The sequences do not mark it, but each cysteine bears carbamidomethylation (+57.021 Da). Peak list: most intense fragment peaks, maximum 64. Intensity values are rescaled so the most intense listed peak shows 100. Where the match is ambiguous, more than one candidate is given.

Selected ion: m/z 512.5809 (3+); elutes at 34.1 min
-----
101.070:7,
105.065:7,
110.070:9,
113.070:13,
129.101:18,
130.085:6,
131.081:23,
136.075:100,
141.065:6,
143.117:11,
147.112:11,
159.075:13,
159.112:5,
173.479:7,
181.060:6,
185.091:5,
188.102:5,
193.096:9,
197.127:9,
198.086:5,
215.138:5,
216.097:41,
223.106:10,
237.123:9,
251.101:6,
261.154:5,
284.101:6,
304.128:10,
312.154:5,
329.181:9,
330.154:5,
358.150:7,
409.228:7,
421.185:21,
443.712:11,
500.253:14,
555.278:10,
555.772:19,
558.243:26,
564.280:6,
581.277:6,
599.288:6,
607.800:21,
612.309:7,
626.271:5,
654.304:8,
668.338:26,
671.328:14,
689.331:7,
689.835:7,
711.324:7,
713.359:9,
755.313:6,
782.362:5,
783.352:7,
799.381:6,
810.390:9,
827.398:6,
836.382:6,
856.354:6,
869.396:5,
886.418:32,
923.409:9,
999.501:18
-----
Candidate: GTYSQLSQLHCNK
Certainty: 0.99
Theoretical neutral mass: 1534.7198 Da; Precursor mass error: +0.7 ppm; Explained intensity: 70%; Cleavages seen: 11 of 12; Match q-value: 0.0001; Protein match: GATOR complex protein NPRL3 (ROHU_017592, A0A498NFT9); Position in protein: 83-95; Order taken from the database: G1-T2
Peak assignments: immonium Q (101.070) | immonium H (110.070) | y1-18 (129.101) | y1-17 (130.085) | y2(2+) (131.081) | immonium Y (136.075) | b2-18 (141.065) | y1 (147.112) | b2 (159.075) | SQ-28 internal (188.102) | SQ-18 internal (198.086) | SQ internal (216.097) | YS-28 internal (223.106) | YS internal (251.101) | y2 (261.154) | b3-18 (304.128) | SQL internal (329.181) | y3 (421.185) | y7(2+) (443.712) | y8(2+) (500.253) | y9-18(2+) (555.278) | y9-17(2+) (555.772) | y4 (558.243) | y9(2+) (564.280) | y10-17(2+) (599.288) | y10(2+) (607.800) | y5-17 (654.304) | y5 (671.328) | y11(2+) (689.331) | y11(2+) M+1 (689.835) | y6-17 (782.362) | y6 (799.381) | y7-17 (869.396) | y7 (886.418) | y8 (999.501)

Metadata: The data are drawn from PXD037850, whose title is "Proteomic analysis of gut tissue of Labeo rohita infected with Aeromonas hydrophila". Sample source (organism): Labeo rohita. Sample conditions: material: intestine tissue; treatment: vehicle (PBS injection); time: 48 hours post infection. Digestion: trypsin. Acquisition: HCD on Orbitrap Fusion.